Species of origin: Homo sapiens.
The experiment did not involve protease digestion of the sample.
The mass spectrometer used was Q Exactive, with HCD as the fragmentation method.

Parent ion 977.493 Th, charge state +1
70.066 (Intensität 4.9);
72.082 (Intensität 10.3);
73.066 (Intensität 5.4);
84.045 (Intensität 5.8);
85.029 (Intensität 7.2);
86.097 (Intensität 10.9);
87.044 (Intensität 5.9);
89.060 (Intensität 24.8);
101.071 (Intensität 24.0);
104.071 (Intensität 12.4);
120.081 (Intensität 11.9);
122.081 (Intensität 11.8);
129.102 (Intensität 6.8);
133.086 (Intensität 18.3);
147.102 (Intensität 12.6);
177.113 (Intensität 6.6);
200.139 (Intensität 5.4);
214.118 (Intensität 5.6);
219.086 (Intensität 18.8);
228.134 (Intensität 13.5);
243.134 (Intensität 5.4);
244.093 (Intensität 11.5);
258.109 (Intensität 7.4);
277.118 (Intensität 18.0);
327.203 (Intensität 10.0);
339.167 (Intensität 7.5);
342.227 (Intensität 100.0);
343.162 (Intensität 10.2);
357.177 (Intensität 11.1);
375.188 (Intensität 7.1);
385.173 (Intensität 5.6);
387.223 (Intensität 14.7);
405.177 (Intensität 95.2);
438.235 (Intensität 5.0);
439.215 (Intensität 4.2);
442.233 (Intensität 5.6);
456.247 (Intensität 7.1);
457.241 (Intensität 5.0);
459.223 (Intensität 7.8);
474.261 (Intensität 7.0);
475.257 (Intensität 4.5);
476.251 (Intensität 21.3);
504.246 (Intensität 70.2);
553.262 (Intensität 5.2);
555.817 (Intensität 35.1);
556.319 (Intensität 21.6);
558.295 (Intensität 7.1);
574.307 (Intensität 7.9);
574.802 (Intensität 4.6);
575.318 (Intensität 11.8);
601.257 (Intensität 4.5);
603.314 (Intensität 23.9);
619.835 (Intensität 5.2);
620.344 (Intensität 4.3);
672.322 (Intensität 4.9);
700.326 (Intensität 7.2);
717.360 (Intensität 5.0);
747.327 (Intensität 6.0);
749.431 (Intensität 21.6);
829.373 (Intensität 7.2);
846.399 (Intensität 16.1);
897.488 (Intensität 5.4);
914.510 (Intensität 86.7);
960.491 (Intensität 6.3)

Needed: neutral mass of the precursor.
The value is 976.486 Da, the product of (m/z − 1.00728) and 1.

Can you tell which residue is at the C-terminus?
That is leucine or isoleucine (L/I).

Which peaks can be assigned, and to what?
375.19 -> y3 | 474.26 -> y4 | 277.12 -> b2 | 405.18 -> b3 | 504.25 -> b4 | 603.31 -> b5 | 717.36 -> b6 | 846.40 -> b7 | 243.13 -> y2-H2O | 357.18 -> y3-H2O | 456.25 -> y4-H2O | 700.33 -> b6-NH3 | 829.37 -> b7-NH3 | 476.25 -> a4 | 575.32 -> a5 | 327.20 -> internal-QVV | 343.16 -> internal-VNE | 442.23 -> internal-VVNE | 72.08 -> imm V | 84.05 -> imm E-H2O | 86.10 -> imm L/I | 101.07 -> imm Q | 120.08 -> imm F

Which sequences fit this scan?
FEQVVNEL
Est. probability: 99%

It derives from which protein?
Bcl-2-like protein 1 (BCL2L1, Q07817), residues 123 to 130.